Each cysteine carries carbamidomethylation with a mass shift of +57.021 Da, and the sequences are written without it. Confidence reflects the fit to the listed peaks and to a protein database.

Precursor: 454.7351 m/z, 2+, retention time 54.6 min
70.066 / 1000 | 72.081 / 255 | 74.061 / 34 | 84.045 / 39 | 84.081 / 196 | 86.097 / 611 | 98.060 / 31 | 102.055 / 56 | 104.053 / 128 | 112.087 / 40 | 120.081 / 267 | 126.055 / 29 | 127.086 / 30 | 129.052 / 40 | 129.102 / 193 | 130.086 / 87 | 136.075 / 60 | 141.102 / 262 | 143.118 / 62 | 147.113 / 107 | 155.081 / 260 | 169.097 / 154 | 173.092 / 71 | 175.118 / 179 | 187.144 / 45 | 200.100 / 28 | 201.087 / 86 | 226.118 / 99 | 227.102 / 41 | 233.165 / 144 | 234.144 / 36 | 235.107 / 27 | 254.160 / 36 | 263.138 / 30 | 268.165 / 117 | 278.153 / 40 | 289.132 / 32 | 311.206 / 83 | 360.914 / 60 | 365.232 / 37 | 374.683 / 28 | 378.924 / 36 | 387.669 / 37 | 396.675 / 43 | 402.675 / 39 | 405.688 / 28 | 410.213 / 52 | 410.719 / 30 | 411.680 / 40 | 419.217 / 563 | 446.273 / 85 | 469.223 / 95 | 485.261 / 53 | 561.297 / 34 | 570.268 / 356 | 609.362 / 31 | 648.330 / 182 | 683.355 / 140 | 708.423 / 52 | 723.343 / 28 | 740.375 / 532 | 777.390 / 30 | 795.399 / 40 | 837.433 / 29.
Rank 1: APGLTYMR (99%)
Formula: C40H65N11O11S; Precursor error: -3.2 ppm; Explained intensity: 62%; Source protein: Cytochrome c oxidase subunit 1 (BATR1942_05225, A0ABM5LW67); Organism: Bacillus atrophaeus; Residues whose order the peaks leave open: Y6-M7
Ions assigned:
imm. P	70.07
imm. L/I	86.10
y7++	419.22
y6+	740.38
y4+	570.27
a2+	141.10
int PG	155.08
y1+	175.12
b2+	169.10
y5+	683.36
imm. M	104.05
int PGL	268.17
b3+	226.12
y3+	469.22
imm. Y	136.08
y7-H2O++	410.21
imm. R-NH3	112.09
imm. T	74.06
y2-NH3+	289.13
int PG-CO	127.09
y7+	837.43
y6-NH3+	723.34
Probably mixed in: LFSDVATR, 2+, precursor 454.75. Ions: y4+ 446.27, y5+ 561.30, y6+ 648.33, y7+ 795.40

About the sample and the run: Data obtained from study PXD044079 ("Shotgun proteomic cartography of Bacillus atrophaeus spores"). Material from Bacillus atrophaeus ATCC 9372 was analysed. Sample conditions: strain: ATCC 9372; material: spores; extract: SDS-PAGE single band, trypsin digest. Protein cleavage by trypsin. Note that the instrument was Q Exactive HF.